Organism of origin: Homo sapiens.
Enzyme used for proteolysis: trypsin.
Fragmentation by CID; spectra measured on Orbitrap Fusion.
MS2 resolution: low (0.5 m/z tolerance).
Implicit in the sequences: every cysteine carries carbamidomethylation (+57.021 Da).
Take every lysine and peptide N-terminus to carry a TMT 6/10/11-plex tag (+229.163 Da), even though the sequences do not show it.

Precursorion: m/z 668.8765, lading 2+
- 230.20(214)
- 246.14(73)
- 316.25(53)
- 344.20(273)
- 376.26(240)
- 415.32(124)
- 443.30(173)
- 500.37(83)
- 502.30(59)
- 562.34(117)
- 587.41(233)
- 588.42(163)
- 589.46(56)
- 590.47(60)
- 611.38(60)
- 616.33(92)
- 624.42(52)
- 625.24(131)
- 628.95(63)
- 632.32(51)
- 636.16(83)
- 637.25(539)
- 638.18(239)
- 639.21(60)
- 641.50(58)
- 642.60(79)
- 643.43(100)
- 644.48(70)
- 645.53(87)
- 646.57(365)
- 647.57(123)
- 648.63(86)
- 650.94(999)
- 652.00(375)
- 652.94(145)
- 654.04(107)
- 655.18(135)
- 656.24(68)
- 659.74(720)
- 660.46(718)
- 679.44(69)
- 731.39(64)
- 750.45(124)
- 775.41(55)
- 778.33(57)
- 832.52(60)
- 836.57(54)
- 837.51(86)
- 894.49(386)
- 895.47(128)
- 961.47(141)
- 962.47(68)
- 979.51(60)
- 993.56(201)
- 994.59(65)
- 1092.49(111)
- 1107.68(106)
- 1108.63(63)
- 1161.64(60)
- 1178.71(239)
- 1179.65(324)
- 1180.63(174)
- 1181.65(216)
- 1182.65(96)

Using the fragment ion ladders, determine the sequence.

A precursor at m/z 668.8765 with charge 2+ means a neutral mass of 1335.738 Da.

Take water plus a proton (19.018) as the start and read the y series from the C-terminus:
y1 376.26: +357.24 = K(+229.16)
y ion 562.34: +186.08 = perhaps W, or A + D, or E + G, or S + V (order unknown)
y ion 750.45: +188.11 = perhaps G + M, or S + T (order unknown)
y ion 837.51: +87.06 = S
y ion 894.49: +56.98 = G
y ion 993.56: +99.07 = V
Remainder from the last y ion to MH+: 343.19 = N with the terminal +229.16

b series | from N-terminus | start H+ (1.007):
b1 344.20: +343.19 = N with the terminal +229.16
b2 443.30: +99.10 = V
b3 500.37: +57.07 = G
b4 587.41: +87.04 = S
b6 775.41: +188.00 = perhaps G + M, or S + T (order unknown)
b7 832.52: +57.11 = G
b8 961.47: +128.95 = E
Delta (MH+ - H2O - last b): 357.27 = K(+229.16)

What the steps support is NVGS<gap 188.00>GEK; they leave the rest open.

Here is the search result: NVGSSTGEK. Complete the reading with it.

ST accounts for the 188.00 gap (calc. 188.080).
Calculated mass 1335.740 Da; observed 1335.738 Da.

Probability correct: 99%
Peak labels: 659.74 precursor-H2O^2; 894.49 y7; 344.20 b1; 376.26 y1; 587.41 b4; 993.56 y8; 443.30 b2; 961.47 b8; 895.47 y7 iso1; 750.45 y5; 415.32 a2; 562.34 y3; 837.51 y6; 500.37 b3; 962.47 b8 iso1; 994.59 y8 iso1; 832.52 b7; 775.41 b6; 316.25 a1